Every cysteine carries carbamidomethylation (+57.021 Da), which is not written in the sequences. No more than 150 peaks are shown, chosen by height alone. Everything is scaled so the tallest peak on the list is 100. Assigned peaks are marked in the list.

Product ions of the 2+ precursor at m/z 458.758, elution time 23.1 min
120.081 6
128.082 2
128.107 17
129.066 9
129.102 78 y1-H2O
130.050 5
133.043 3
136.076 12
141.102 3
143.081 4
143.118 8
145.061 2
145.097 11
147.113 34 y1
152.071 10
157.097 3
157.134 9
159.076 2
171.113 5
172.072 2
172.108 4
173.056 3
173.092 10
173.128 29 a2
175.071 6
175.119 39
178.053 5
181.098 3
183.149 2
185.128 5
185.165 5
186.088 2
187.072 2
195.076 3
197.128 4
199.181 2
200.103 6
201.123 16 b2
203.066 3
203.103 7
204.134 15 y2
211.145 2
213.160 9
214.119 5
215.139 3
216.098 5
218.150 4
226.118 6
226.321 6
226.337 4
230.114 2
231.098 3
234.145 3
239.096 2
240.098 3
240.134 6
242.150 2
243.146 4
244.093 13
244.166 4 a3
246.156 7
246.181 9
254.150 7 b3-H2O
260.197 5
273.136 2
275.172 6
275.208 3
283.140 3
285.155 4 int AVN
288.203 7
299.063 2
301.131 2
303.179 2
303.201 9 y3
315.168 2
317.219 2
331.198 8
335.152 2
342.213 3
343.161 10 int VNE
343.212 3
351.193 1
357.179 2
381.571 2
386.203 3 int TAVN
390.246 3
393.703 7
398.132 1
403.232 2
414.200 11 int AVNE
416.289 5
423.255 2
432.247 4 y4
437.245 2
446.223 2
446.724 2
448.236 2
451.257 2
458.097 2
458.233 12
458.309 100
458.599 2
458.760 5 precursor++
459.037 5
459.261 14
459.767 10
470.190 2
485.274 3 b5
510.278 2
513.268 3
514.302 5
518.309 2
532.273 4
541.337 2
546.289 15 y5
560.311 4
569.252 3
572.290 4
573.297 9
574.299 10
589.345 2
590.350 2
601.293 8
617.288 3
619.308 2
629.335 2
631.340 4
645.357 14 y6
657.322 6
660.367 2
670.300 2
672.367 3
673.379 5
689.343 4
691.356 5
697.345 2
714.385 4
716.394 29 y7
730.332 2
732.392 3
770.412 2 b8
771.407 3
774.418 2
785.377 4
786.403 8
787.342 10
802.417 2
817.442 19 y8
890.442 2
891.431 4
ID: VTAVNEVGK
Certainty: 0.99
PTMs: none; Formula: C39H69N11O14; Calculated monoisotopic mass: 915.5025 Da; Matched intensity: 31%; Backbone bonds with an ion: 8 of 8; Residues the ladder does not order: none

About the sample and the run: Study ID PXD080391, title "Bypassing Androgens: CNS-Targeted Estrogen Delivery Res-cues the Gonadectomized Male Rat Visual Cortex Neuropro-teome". The specimen is from Rattus norvegicus. Experimental condition: strain: Brown Norway; material: visual cortex. The sample was digested using trypsin. The spectra were recorded on Orbitrap Exploris 480.